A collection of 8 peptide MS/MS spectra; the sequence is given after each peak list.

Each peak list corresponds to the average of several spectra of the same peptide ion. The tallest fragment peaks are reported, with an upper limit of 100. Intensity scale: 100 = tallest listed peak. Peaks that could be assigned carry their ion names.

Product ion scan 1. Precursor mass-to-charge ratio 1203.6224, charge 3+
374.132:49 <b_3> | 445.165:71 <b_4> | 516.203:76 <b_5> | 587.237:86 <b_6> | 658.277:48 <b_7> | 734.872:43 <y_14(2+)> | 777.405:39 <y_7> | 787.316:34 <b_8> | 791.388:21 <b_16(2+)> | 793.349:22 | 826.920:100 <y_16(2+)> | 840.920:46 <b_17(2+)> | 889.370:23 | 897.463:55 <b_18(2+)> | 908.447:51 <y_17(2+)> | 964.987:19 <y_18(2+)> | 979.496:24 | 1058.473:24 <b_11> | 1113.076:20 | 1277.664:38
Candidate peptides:
- (ac)-MEAAAAAETGLAQKPVVLYPSPGMGHLVSMIELGK - 90%

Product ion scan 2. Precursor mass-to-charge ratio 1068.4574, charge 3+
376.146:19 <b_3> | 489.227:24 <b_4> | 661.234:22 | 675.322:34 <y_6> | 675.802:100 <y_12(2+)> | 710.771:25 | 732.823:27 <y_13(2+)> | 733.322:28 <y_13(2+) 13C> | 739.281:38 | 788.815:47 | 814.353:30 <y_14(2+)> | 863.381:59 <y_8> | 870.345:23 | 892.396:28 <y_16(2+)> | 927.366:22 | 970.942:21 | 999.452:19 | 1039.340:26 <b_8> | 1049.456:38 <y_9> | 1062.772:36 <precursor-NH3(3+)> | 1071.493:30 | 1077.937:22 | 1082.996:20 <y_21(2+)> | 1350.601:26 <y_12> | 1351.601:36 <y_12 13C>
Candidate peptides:
- M(ox)EVLC(cam)DDC(cam)PAGGVGVYNPGFWGMNIEDGK - 90%

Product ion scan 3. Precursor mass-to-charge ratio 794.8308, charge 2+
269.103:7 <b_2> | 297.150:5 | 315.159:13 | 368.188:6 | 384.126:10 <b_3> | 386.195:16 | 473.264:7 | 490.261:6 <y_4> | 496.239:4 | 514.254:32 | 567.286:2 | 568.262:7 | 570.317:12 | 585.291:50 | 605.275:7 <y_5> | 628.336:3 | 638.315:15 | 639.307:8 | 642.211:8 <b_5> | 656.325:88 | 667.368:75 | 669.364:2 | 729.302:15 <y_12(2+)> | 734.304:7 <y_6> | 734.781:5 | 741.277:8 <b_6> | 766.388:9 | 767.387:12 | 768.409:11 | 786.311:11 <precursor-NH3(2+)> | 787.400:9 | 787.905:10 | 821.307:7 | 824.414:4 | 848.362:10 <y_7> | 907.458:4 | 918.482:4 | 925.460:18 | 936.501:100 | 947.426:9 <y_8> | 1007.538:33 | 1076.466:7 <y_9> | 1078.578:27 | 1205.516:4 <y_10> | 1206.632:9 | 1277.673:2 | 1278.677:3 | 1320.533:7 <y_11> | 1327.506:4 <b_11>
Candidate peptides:
- MHDEEVNEDLDSR - 99%

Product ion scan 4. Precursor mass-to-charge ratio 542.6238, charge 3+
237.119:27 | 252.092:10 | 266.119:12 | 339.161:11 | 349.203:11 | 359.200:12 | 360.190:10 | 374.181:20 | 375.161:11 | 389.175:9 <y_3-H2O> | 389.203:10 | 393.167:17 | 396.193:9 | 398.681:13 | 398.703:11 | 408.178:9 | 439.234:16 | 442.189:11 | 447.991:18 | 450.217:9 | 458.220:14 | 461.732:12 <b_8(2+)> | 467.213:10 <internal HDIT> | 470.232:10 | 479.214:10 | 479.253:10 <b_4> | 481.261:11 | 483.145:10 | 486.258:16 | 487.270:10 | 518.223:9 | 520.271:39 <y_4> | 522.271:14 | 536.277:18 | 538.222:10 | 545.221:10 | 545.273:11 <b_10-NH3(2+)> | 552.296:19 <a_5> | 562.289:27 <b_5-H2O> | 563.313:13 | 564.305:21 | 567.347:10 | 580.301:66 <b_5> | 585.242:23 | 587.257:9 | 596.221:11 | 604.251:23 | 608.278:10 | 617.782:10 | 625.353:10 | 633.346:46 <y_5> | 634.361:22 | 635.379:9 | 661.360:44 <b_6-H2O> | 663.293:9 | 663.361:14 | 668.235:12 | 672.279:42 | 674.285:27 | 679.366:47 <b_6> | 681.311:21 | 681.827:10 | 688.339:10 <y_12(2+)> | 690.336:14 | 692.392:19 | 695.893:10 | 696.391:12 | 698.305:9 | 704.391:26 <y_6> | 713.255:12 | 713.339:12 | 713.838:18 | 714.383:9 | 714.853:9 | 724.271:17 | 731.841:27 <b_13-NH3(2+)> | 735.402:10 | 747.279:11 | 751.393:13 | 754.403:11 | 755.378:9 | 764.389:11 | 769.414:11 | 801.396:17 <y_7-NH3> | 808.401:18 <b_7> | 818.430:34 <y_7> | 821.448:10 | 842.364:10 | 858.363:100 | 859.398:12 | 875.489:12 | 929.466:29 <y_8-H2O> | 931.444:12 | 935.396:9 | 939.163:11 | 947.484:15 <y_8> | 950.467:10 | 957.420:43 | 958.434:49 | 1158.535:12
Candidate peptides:
- LHDITVENALLMEK - 99%

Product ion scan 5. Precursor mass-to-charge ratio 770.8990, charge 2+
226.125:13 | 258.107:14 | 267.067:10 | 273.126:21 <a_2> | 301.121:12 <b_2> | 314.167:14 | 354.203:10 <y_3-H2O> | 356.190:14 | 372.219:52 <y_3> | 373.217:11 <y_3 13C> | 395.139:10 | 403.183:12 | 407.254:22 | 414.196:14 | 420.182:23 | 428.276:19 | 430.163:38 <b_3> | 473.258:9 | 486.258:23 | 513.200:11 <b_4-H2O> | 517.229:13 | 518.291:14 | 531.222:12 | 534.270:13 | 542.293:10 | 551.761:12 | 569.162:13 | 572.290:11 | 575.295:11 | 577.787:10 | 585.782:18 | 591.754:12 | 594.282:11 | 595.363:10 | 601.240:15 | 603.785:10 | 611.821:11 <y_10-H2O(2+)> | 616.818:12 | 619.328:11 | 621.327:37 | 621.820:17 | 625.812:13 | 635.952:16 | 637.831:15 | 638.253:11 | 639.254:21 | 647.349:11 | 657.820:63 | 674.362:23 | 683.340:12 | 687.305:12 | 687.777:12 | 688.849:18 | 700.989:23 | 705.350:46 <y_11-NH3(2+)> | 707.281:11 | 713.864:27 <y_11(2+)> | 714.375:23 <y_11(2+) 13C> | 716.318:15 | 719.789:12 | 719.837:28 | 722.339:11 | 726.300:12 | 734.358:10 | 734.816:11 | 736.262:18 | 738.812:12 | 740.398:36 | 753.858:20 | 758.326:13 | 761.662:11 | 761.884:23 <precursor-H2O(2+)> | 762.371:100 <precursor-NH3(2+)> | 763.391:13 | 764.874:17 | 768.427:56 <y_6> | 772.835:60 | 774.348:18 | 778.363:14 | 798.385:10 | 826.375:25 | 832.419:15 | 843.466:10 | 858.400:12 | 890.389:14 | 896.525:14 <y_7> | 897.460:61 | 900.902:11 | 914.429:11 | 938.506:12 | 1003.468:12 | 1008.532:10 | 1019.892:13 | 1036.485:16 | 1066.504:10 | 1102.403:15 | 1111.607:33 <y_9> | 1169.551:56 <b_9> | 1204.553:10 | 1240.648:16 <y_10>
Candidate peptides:
- NWETNKPWLPQK - 99%

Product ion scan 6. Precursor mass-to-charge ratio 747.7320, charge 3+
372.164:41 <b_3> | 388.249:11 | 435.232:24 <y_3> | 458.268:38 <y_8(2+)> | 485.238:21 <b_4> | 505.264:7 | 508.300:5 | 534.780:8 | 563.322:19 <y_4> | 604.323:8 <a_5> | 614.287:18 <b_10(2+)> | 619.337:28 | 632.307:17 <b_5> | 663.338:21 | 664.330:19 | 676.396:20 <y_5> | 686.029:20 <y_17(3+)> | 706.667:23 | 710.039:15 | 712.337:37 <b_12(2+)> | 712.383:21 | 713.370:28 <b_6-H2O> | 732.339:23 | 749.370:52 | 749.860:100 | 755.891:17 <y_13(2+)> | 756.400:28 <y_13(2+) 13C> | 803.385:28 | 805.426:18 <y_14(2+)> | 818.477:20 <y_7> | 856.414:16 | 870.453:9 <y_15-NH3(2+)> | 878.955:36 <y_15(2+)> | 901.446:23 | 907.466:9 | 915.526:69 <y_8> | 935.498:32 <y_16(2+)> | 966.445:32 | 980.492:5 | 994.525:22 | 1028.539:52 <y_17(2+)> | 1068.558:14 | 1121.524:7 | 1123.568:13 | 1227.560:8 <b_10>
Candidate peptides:
- NAWLFVHTEEVPAALKPYR - 99%

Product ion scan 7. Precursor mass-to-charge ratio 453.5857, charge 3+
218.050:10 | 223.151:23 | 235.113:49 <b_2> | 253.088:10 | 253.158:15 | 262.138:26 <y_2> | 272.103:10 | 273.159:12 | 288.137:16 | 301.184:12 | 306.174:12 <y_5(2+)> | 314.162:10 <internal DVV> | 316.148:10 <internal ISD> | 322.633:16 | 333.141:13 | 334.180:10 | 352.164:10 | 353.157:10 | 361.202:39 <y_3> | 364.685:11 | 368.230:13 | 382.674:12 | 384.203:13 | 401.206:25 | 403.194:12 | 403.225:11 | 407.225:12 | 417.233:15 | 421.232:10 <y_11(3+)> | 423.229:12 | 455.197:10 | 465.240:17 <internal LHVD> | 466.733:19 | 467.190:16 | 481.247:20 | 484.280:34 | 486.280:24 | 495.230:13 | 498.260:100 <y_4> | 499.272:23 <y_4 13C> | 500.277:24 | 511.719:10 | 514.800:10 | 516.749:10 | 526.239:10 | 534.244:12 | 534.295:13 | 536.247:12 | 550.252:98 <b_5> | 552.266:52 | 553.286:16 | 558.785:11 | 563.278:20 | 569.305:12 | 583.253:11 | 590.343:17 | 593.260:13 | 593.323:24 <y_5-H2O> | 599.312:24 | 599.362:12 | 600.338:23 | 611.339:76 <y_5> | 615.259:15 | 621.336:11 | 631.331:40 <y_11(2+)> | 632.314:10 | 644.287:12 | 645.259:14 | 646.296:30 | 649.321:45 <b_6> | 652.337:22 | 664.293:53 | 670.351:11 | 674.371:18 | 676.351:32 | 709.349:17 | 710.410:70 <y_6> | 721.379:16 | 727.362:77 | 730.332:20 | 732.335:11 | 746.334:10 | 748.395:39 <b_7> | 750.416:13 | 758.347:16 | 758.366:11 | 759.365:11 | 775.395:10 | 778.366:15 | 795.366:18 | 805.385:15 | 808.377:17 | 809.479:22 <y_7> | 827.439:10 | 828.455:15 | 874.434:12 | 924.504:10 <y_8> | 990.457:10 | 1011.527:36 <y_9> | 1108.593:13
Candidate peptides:
- PHISDVVLHVDK - 99%

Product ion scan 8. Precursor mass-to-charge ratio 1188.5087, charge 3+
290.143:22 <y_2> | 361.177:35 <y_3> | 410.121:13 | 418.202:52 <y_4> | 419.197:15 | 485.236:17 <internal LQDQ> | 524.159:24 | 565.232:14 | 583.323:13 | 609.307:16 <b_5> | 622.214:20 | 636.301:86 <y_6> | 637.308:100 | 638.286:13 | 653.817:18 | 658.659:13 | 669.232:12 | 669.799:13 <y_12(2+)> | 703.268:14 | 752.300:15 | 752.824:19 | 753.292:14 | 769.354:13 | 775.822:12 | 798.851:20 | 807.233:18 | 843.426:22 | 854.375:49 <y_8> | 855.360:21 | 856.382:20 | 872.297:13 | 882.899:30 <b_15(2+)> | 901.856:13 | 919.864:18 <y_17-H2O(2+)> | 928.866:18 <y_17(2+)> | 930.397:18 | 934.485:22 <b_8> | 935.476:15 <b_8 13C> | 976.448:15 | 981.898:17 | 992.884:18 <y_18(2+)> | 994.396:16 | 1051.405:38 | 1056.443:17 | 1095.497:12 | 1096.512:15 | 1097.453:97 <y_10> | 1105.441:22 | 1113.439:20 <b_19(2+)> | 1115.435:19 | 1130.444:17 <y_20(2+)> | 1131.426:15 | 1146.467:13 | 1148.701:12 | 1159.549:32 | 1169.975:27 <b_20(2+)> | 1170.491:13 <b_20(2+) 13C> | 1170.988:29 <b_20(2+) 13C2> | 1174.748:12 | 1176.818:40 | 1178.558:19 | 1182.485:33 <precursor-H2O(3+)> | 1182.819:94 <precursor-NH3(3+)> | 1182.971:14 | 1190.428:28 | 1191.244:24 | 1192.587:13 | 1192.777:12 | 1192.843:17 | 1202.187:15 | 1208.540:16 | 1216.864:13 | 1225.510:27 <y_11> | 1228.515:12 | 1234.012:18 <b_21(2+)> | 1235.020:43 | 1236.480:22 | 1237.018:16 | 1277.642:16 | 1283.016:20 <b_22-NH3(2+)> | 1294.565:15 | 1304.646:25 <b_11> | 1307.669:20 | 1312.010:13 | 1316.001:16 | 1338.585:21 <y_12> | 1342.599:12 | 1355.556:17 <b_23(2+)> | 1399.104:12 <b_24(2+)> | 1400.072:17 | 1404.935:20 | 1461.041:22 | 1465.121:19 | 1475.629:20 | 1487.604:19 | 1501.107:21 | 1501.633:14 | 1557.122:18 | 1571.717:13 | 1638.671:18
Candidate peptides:
- LLMNHPLDC(cam)PIC(cam)DQGGEC(cam)DLQDQSMAFGADR - 99%

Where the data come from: The sample derives from Zea mays. Fragmentation by CID.